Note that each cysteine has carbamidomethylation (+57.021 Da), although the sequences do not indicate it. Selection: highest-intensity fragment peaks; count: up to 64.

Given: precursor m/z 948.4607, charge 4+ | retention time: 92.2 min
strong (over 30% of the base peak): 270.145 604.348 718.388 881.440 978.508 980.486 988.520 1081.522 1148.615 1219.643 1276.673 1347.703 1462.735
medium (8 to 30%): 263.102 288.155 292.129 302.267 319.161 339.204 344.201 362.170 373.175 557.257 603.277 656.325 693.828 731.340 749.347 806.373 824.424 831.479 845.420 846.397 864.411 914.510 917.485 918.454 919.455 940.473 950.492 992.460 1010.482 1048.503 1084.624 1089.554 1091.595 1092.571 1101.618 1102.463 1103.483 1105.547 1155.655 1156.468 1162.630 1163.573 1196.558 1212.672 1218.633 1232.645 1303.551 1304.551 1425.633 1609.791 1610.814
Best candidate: GGMRPFGVSSILAGFSQDGTPQIYQTDPAGTYSAWK (confidence 60%)
Observed mass: 3789.814 Da
Annotated peaks:
y(9)	980.486
y(11)	1196.558
y(18)^2+	992.460
b(11)	1089.554
Likely interfering peptide: SSIFDAGAGIM[Oxidation]LNPNFVK [z=2] - b(3) 288.155, y(5) 604.348, y(6) 718.388, b(8) 749.347, b(9) 806.373, b(10) 919.455, y(8) 978.508, y(9) 1091.595, y(10) 1148.615, y(11) 1219.643, y(12) 1276.673, y(13) 1347.703, y(14) 1462.735

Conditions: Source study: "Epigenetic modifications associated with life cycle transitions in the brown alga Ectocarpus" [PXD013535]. organism=Ectocarpus siliculosus. Conditions of this sample: strain: Ec32; material: histones from isolated nuclei; extract: acid-extracted histones, SDS-PAGE gel band, protease digest. Proteins were subjected to digestion with trypsin. Fragment spectra were generated by HCD and measured on Q Exactive HF-X.